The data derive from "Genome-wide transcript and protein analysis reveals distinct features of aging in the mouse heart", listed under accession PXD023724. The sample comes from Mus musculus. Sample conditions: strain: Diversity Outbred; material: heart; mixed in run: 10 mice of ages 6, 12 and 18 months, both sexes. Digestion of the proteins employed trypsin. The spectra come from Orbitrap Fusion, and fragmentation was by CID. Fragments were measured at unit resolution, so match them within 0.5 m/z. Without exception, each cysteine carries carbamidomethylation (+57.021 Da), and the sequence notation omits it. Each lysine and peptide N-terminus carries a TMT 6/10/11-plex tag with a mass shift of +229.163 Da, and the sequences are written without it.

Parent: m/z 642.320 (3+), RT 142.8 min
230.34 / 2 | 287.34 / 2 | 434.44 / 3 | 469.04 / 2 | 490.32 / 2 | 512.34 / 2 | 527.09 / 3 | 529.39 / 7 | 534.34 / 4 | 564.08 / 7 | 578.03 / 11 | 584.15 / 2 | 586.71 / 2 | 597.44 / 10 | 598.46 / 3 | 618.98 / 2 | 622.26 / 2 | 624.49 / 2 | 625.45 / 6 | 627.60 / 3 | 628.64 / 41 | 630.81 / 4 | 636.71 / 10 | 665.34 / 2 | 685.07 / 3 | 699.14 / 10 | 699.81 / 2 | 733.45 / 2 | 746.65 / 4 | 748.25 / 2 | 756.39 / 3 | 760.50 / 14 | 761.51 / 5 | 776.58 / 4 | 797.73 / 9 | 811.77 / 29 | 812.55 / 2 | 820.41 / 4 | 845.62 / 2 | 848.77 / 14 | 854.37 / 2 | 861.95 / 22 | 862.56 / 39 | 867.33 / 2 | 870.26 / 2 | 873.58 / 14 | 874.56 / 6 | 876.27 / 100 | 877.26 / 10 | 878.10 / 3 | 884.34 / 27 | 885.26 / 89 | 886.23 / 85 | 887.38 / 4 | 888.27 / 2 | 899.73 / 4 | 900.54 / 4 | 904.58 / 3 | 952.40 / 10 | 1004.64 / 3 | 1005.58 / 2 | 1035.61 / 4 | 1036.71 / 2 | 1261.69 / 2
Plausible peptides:
#1 GFYYLMQELPQER and a sodium ion in place of a proton (+21.982 Da), position not fixed by the fragments - 40%
Neutral mass: 1923.938 Da
Explained peaks: y4 = 529.39, y8^2 = 527.09, y11^2 = 746.65, b2 = 434.44, b3 = 597.44, b4 = 760.50, b5 = 873.58, b6 = 1004.64, b9^2 = 699.14, b11^2 = 811.77, b12^2 = 876.27, y4-NH3 = 512.34, y5-H2O = 624.49, y5-NH3 = 625.45, p-H2O^3 = 636.71, b3 iso1 = 598.46, b4 iso1 = 761.51, b5 iso1 = 874.56, b6 iso1 = 1005.58